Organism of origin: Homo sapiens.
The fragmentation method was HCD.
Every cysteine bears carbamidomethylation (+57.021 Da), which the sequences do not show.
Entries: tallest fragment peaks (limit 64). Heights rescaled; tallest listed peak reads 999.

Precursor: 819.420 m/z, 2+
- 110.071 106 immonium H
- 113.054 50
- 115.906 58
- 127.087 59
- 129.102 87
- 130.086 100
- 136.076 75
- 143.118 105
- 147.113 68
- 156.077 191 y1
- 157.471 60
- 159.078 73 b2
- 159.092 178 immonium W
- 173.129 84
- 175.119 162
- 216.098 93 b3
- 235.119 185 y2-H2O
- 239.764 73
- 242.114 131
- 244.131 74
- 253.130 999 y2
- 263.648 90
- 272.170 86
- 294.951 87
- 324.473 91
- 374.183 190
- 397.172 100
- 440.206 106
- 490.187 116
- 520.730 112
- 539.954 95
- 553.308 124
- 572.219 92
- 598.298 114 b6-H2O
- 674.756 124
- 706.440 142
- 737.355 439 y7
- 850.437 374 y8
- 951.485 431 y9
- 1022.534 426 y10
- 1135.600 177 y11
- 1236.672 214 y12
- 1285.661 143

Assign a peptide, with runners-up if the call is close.
SAGWTLATLGEQGLPH
Assignment confidence: high, 99%
Alternatives: none

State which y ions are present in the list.
y1, y2, y7, y8, y9, y10, y11 and y12.